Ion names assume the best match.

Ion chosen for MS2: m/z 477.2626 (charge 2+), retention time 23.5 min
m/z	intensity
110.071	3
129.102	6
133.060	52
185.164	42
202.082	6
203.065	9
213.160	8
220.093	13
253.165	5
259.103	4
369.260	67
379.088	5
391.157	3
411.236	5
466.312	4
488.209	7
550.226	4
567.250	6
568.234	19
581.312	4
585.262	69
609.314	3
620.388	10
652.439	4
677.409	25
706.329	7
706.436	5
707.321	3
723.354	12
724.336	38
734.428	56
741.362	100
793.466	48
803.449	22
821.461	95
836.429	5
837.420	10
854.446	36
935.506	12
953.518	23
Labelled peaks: {"y1 +N": 133.060, "y2 +S": 220.093, "y5 +GGG": 391.157, "y6 +P": 488.209, "y7 +P": 585.262, "y8 +R": 741.362, "y9 +L": 854.446, "b2 +VL": 213.160, "b3 +R": 369.260, "b4 +P": 466.312, "b6 +PG": 620.388, "b7 +G": 677.409, "b8 +G": 734.428, "b9 +S": 821.461, "b9^2": 411.236, "y2-18": 202.082, "y2-17": 203.065, "y3-18": 259.103, "y7-18": 567.250, "y7-17": 568.234, "y8-18": 723.354, "y8-17": 724.336, "y9-18": 836.429, "y9-17": 837.420, "b9-18": 803.449, "a2": 185.164, "a8": 706.436, "a9": 793.466, "precursor": 953.518}
Putative peptide: VLRPPGGGSN (prob. 0.99)
PTMs: none
Molecular formula: C40H68N14O13
Intensity explained: 93%
Bonds covered: 9 of 9
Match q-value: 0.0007
Taxon: Homo sapiens
Measured neutral mass: 952.511 Da
Residues the ladder does not order: none

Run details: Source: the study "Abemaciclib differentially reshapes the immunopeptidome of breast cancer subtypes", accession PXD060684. The sample was taken from Homo sapiens. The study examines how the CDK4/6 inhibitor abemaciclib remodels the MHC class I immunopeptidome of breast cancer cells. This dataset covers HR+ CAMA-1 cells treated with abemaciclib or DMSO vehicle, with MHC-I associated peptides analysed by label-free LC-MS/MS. Conditions of this sample: strain: CAMA-1; material: cell line; health: breast adenocarcinoma (HR+); treatment: abemaciclib. The workflow contained no protease digestion step. MS used: LTQ FT.